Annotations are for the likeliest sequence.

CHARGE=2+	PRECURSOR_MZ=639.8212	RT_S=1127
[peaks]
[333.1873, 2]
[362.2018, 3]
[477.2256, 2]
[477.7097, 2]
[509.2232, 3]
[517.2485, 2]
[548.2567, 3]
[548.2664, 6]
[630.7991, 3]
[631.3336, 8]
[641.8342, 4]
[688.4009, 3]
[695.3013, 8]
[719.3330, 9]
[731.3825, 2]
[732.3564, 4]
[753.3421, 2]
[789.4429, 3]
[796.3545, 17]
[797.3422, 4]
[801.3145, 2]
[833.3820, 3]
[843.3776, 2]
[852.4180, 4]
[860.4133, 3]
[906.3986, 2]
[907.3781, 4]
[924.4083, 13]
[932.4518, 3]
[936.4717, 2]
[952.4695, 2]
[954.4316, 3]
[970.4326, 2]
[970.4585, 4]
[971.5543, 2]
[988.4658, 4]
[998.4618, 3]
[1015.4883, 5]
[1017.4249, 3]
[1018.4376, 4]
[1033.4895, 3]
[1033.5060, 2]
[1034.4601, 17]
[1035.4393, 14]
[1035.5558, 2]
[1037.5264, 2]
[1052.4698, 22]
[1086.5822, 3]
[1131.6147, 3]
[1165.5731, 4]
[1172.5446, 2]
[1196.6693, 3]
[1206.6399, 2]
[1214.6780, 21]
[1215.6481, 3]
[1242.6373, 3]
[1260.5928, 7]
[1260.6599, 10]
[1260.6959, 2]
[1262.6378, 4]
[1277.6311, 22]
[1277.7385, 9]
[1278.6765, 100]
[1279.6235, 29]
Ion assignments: 362.2018 (y3), 477.2256 (y4), 548.2664 (y5), 695.3013 (y6), 796.3545 (y7), 924.4083 (y8), 1052.4698 (y9), 1165.5731 (y10), 731.3825 (b6), 732.3564 (y7-CH4SO), 860.4133 (y8-CH4SO), 906.3986 (y8-H2O), 907.3781 (y8-NH3), 988.4658 (y9-CH4SO), 1034.4601 (y9-H2O), 1035.4393 (y9-NH3)
Assignment: LIQQTM(+15.99)ADQSK
ID confidence: 0.99
Also possible: none in contention
PTMs: oxidation on M6; Molecular formula: C52H91N15O20S; Precursor error: -0.6 ppm; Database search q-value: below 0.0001; Stretches of unproven order: Q9-K11

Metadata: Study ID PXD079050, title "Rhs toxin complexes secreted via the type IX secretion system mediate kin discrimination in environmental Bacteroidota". organism=Chryseobacterium nematophagum. Digestion protease: trypsin. Measured on timsTOF HT.